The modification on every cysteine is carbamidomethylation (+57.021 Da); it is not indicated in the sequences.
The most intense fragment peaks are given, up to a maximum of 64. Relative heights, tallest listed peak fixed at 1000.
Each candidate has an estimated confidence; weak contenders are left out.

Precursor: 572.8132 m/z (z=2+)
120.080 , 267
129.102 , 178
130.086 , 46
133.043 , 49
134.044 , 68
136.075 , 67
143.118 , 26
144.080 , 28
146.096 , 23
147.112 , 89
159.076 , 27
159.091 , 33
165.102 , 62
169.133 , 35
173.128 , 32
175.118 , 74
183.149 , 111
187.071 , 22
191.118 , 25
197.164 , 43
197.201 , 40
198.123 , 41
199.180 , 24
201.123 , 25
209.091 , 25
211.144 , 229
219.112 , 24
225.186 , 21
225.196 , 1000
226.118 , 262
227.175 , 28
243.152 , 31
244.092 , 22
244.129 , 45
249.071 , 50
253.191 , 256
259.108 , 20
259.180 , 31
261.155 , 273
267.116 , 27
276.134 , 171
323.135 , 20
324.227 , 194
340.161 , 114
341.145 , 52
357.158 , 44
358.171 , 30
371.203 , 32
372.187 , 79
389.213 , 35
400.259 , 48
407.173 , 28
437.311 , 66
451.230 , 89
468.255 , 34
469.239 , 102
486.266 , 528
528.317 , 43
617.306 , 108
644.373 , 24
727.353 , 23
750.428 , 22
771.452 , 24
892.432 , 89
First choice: (+26.02)-LIFQMPQNK
Chance of being right: 90%
Modified residues: an acetaldehyde adduct on the N-terminus | Monoisotopic mass: 1143.6111 Da | Error: +0.7 ppm | Bonds covered: 7 of 8 | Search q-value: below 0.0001 | Neutral mass: 1143.612 Da | Stretches of unproven order: L1-I2
Ion assignments: 225.196 a2, 486.266 y4, 261.155 y2, 120.080 imm F, 226.118 int PQ, 253.191 b2, 129.102 y1-H2O, 276.134 int FQ, 340.161 int PQN, 617.306 y5, 469.239 y4-NH3, 147.112 y1, 892.432 y7, 372.187 y3-NH3, 400.259 b3, 130.086 y1-NH3, 244.129 y2-NH3, 357.158 int QMP, 528.317 b4, 198.123 int PQ-CO, 389.213 y3, 468.255 y4-H2O, 371.203 y3-H2O, 407.173 int FQM

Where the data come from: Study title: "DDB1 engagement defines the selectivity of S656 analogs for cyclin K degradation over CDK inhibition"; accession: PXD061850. Organism of origin: Homo sapiens. Sample conditions: strain: OCI-AML5; material: cells. The enzyme used for digestion was trypsin. Tandem mass spectra were obtained on Q Exactive HF by means of HCD fragmentation.